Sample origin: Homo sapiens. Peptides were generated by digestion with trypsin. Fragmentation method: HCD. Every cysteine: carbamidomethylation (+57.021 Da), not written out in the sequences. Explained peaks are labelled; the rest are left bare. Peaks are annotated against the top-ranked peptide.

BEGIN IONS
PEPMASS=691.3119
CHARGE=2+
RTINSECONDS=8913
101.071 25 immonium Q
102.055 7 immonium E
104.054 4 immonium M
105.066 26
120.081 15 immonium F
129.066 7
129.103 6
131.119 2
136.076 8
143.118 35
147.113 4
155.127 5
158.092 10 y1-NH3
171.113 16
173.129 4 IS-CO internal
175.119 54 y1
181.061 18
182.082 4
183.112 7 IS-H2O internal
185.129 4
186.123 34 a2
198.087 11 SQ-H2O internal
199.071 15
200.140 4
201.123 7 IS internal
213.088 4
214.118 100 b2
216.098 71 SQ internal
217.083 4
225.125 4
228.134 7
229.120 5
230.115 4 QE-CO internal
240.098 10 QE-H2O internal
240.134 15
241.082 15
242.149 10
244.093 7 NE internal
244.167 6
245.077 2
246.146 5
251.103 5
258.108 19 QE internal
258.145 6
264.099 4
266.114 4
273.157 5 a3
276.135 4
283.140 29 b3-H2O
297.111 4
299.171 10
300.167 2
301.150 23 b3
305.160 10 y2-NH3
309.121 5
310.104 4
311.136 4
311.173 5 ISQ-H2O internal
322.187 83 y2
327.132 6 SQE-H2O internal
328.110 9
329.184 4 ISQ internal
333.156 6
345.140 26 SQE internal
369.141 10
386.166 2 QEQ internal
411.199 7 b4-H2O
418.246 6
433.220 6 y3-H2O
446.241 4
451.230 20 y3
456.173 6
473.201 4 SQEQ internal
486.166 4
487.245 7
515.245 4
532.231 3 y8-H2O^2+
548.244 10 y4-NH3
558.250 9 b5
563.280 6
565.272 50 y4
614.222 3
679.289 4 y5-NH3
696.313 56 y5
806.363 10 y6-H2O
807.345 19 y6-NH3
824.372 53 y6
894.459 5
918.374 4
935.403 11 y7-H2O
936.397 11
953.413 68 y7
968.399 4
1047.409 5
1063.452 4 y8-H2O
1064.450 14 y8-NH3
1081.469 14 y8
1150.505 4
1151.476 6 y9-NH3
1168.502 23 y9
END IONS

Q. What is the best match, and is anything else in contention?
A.
- (+43.01)-GISQEQMNEFR	0.99